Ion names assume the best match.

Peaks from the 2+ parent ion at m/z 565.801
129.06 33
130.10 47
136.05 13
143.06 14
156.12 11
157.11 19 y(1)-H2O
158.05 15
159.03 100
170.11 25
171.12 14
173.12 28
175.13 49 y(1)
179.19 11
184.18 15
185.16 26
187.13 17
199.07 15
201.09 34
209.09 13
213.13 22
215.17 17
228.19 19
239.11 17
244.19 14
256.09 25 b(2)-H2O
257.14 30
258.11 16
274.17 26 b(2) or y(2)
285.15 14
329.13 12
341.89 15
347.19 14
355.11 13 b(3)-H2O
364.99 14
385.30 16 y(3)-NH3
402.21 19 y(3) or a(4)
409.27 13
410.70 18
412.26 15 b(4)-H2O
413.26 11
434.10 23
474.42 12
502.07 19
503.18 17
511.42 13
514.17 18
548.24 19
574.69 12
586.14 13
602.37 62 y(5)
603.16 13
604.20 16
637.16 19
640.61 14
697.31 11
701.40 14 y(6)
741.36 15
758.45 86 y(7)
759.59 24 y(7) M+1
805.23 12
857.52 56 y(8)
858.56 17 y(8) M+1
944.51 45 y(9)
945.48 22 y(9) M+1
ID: WSVGVAEQVR
How sure: very high
Runners-up: none
Formula: C50H79N15O15 | Theoretical neutral mass: 1129.5880 Da | Matched intensity: 35% | Bond coverage: 6 of 9 | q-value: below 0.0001 | Observed mass: 1129.587 Da | Order taken from the database: A6-V9

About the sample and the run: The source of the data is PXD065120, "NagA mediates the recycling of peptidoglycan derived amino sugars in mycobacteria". The sample is from Mycolicibacterium smegmatis. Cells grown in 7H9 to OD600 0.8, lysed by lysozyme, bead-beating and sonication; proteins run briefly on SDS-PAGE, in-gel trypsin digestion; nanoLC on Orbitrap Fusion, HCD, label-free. Experimental condition: material: whole cells; medium: Middlebrook 7H9; time: mid-exponential phase (OD600 0.8); genotype: nagA deletion mutant. The protease used was trypsin. The peptides were measured on Orbitrap Fusion. Expect fragment mass errors of up to 0.5 m/z.